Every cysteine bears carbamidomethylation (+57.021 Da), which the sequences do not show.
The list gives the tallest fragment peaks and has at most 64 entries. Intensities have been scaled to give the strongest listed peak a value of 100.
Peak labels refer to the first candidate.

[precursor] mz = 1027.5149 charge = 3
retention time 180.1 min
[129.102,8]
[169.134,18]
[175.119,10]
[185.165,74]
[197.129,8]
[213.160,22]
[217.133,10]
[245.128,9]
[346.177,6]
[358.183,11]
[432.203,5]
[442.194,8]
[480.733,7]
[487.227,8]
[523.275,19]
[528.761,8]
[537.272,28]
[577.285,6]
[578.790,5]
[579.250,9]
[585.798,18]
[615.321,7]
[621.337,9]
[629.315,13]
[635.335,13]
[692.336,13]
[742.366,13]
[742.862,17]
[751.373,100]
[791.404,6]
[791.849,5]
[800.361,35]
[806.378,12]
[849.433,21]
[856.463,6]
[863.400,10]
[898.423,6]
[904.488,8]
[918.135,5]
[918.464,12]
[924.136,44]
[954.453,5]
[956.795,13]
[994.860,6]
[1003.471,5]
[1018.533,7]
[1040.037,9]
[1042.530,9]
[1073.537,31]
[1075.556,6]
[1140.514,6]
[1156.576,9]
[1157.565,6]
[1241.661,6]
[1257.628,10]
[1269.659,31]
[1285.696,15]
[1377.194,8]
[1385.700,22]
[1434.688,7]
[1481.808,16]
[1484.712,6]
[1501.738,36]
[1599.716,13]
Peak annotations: 175.119: y1, 1140.514: y9, 1599.716: y13, 800.361: y13^2+, 898.423: y15^2+, 1434.688: y25^2+, 956.795: y25^3+, 213.160: b2, 791.404: b7, 904.488: b8, 1018.533: b9, 1075.556: b10, 1285.696: b12, 1481.808: b14, 358.183: y3-H3PO4, 487.227: y4-H3PO4, 615.321: y5-H3PO4, 856.463: y7-H3PO4, 1042.530: y9-H3PO4, 1156.576: y10-H3PO4, 578.790: y10-H3PO4^2+, 1257.628: y11-H3PO4, 629.315: y11-H3PO4^2+, 1501.738: y13-H3PO4, 751.373: y13-H3PO4^2+, 791.849: y13-NH3^2+, 849.433: y15-H3PO4^2+, 1040.037: y19-H3PO4^2+, 1385.700: y25-H3PO4^2+, 185.165: a2, 994.860: precursor-H3PO4^3+, 169.134: int. PV-CO, 197.129: int. PV, 217.133: int. PF-CO, 245.128: int. PF, 346.177: int. PFT, 442.194: int. PSQE, 579.250: int. PSQEH, 692.336: int. PSQEHL
Proposed peptide: VIPSQEHLNGPLPVPFTNGEIQKENS(+79.97)R
Certainty: 0.99
PTMs: phosphorylation on S26; Chemical formula: C132H211N38O45P; Mass error: +3.3 ppm; Explained intensity: 65%; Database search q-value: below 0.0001; Observed mass: 3079.523 Da

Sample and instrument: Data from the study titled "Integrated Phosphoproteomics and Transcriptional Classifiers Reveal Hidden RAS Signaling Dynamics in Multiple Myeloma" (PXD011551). Sampled organism(s): Homo sapiens. Phosphoproteomics of human multiple myeloma cell lines to study RAS-related signaling. Here two lines, MM.1S and AMO-1, are profiled in three biological replicates each, label-free. Conditions of this sample: health: multiple myeloma; strain: MM.1S; extract: phosphopeptide enrichment (Fe3+-IMAC). Peptides were produced with trypsin as the protease. Data were collected with HCD fragmentation on Q Exactive Plus.